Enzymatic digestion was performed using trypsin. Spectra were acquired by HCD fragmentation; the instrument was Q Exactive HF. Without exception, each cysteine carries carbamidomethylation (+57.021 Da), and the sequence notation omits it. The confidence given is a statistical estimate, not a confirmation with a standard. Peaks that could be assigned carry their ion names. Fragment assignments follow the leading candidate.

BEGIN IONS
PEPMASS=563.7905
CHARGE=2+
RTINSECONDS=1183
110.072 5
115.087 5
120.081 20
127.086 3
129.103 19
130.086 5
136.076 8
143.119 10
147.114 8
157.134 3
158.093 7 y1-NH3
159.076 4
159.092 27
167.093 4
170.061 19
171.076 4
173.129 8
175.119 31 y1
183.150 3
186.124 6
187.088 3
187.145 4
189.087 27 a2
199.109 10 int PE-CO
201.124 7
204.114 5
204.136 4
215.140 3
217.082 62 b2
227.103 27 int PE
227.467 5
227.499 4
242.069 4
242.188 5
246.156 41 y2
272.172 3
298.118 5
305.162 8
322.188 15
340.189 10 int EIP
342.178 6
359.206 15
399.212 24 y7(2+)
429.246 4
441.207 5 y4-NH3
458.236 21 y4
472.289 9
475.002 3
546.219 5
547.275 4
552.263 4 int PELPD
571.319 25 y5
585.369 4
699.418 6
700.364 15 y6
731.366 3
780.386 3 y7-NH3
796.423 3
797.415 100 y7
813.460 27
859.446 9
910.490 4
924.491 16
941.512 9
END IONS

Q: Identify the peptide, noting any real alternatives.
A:
1) SEIPELPDAR (99%)
Probably mixed in: WQNNLLPSR, charge 2, m/z 564.30; its peaks: 359.21 = y3; 472.29 = y4; 585.37 = y5; 699.42 = y6; 813.46 = y7; 941.51 = y8